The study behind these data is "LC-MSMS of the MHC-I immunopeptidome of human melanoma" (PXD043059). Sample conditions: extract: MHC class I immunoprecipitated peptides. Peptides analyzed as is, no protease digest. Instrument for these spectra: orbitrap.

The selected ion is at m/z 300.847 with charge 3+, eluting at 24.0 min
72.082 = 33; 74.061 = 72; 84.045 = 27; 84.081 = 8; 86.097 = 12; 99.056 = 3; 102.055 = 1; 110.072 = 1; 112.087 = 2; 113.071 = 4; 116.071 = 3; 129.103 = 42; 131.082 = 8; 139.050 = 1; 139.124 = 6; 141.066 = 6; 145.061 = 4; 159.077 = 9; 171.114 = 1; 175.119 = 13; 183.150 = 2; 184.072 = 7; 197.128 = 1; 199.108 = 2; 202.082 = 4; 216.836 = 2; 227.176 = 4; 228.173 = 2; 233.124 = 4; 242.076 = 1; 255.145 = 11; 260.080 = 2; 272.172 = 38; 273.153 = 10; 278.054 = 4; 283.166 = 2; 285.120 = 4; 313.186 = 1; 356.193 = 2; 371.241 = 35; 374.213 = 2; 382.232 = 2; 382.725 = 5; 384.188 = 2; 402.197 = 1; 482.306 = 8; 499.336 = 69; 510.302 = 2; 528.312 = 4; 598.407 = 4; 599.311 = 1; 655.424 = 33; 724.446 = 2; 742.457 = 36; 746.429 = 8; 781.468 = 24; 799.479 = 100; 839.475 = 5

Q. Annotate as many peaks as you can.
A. immonium V at 72.082; a1 at 74.061; immonium K-NH3 at 84.081; immonium R-NH3 at 112.087; a2 at 131.082; b2-H2O at 141.066; int(GS) at 145.061; b2 at 159.077; y1 at 175.119; int(GSG-H2O) at 184.072; int(VP) at 197.128; int(GSG) at 202.082; int(VK) at 228.173; y2-NH3 at 255.145; y2 at 272.172; b4-H2O at 285.120; y3 at 371.241; b5-H2O at 384.188; b5 at 402.197; y4-NH3 at 482.306; y4 at 499.336; y5 at 598.407; y6 at 655.424; y7-H2O at 724.446; y7 at 742.457; y8-H2O at 781.468; y8 at 799.479

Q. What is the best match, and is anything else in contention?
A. TGSGVKVPR [almost certain]

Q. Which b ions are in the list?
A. b2 and b5.

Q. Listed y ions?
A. y1, y2, y3, y4, y5, y6, y7 and y8.

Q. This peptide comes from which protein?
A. Ubiquitin-conjugating enzyme E2 variant 1 (UBE2V1, Q13404), residues 5 to 13.

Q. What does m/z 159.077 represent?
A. The signal at m/z 159.077 is annotated b2: the first 2 residues (TG), charge 1+.